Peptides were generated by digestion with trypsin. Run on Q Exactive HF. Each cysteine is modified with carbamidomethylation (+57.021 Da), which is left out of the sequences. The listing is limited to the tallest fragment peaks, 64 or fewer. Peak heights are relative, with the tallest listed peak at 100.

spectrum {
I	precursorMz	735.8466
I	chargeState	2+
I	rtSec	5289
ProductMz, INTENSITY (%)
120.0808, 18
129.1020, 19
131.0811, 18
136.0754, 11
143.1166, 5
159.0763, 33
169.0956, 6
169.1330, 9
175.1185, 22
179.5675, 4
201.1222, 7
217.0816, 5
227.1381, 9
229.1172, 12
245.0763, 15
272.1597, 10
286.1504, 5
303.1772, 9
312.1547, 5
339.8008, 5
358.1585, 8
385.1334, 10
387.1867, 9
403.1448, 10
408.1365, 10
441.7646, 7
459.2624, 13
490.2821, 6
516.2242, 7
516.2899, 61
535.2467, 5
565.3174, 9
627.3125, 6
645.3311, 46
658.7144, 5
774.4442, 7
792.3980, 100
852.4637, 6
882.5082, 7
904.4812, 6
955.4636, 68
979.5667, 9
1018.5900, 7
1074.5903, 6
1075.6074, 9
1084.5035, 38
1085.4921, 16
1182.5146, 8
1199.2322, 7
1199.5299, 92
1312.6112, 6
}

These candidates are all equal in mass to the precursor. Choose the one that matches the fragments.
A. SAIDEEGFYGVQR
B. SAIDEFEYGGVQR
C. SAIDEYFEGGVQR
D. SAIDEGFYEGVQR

C - SAIDEYFEGGVQR.

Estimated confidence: secure, 99%
Fragment assignments: 120.0808 imm F, 131.0811 a(2), 136.0754 imm Y, 159.0763 b(2), 175.1185 y(1), 201.1222 internal-ID-CO, 217.0816 internal-DE-CO, 229.1172 internal-ID, 245.0763 internal-DE, 272.1597 b(3), 286.1504 y(2)-NH3, 303.1772 y(2), 358.1585 internal-IDE, 387.1867 b(4), 408.1365 internal-DEY, 459.2624 y(4), 516.2242 b(5), 516.2899 y(5), 645.3311 y(6), 792.3980 y(7), 955.4636 y(8), 1084.5035 y(9), 1182.5146 y(10)-NH3, 1199.5299 y(10), 1312.6112 y(11)